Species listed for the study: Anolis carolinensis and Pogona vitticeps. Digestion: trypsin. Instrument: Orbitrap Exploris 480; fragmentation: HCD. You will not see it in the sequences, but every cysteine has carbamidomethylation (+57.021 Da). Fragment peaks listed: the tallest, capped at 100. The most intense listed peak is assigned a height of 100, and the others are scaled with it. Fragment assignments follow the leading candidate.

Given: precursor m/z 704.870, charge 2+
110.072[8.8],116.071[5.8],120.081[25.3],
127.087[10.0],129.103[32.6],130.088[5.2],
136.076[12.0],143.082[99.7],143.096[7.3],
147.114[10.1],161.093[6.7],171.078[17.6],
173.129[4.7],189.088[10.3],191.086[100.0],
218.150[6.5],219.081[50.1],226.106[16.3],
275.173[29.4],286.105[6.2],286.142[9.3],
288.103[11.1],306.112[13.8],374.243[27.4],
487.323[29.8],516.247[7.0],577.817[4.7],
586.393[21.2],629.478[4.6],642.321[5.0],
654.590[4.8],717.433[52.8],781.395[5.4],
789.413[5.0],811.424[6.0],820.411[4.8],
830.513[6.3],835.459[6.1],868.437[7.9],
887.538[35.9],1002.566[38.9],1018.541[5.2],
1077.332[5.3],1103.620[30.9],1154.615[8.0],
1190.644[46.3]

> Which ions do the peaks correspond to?
y1-18 at 129.103; y1-17 at 130.088; y1 at 147.114; ST-28 internal at 161.093; ST-18 internal at 171.078; ST internal at 189.088; a2 at 191.086; y2 at 218.150; b2 at 219.081; y3 at 275.173; DGL internal at 286.142; b3-18 at 288.103; b3 at 306.112; y4 at 374.243; y5 at 487.323; y6 at 586.393; y7 at 717.433; y8 at 830.513; y9 at 887.538; y10 at 1002.566; y11 at 1103.620; y12 at 1190.644

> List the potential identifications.
SMSTDGLMVLVGAK (almost certain, 99%)

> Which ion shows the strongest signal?
What appears at m/z 191.086 is a2, namely the first 2 residues (SM), charge 1+, minus CO.

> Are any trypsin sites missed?
Missed sites: 0.

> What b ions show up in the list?
b2 and b3.

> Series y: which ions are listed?
y1, y2, y3, y4, y5, y6, y7, y8, y9, y10, y11 and y12.